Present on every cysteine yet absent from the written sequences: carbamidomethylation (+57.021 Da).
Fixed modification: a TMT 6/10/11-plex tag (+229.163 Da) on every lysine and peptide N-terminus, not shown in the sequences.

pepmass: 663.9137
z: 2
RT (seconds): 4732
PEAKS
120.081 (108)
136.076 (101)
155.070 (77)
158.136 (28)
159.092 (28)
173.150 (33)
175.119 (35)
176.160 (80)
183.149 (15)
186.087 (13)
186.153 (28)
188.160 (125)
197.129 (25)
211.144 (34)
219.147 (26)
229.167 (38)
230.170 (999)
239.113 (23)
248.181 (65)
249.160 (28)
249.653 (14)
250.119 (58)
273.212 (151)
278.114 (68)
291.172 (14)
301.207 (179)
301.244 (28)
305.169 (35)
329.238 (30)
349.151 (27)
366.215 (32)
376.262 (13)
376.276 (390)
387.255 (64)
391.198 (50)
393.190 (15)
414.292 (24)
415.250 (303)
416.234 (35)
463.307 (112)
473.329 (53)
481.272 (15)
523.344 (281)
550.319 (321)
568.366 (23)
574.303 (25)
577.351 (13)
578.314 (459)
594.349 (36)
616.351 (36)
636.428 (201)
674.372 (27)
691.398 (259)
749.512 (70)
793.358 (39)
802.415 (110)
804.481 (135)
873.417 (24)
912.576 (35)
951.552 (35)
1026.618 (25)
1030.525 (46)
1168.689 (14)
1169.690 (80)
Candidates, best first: {"VGTFGIFK": "low, 60%", "QVAYIFK": "very low, 30%"}
More than one sequence is compatible with the scan.
Measured neutral mass: 1325.813 Da
Assigned peaks (first sequence): Imm-F 120.081, tag ion 230.170, a1 301.244, b1 329.238, y1 376.276, y2 523.344, y3 636.428, b5 691.398, b6 804.481, b7 951.552

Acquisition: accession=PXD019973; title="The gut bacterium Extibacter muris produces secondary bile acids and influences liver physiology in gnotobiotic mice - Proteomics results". Sample species: Mus musculus. Sample details: material: liver. The enzyme used for digestion was trypsin. Spectrometer: Q Exactive HF.